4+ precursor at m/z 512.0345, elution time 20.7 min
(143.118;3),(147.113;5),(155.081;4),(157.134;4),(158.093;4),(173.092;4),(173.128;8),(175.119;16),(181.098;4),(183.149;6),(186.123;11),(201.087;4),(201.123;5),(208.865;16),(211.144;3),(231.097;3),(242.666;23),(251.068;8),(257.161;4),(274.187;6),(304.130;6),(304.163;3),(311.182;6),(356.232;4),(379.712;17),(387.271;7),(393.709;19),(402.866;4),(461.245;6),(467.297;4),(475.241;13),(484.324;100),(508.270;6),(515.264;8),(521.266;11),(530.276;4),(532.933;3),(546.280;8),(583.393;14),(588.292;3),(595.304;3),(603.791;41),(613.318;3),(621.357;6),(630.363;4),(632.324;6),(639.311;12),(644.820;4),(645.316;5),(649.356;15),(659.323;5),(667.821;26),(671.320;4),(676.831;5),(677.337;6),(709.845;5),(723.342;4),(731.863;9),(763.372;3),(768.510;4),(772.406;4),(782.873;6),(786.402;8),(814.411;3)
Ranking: {"HGRNALHYAADAGKVPIVR": "high, 99%"}
Calculated monoisotopic mass: 2044.1079 Da
Precursor mass error: +0.5 ppm
Bond coverage: 12 of 18
Observed mass: 2044.109 Da
Residues whose order the peaks leave open: H1-L6
Marked peaks: y1-NH3 (158.093), y1 (175.119), int PI-CO (183.149), int GK (186.123), int PI (211.144), y4^2 (242.666), y2-NH3 (257.161), y2 (274.187), int AGKV (356.232), y3 (387.271), b7^2 (393.709), b11^3 (402.866), y4-NH3 (467.297), b8^2 (475.241), y4 (484.324), b15^3 (521.266), b10^2 (546.280), y5 (583.393), b11^2 (603.791), y12-H2O^2 (621.357), y12^2 (630.363), b6-NH3 (632.324), b12^2 (639.311), b6 (649.356), b13^2 (667.821), b14^2 (731.863), y7 (768.510)

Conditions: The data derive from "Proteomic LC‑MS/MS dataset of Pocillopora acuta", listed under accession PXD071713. organism=Pocillopora acuta. The sample: material: whole larvae (pool of 10); time: planula larva. The peptides result from digestion with trypsin. Spectra from Q Exactive HF, fragmentation method HCD.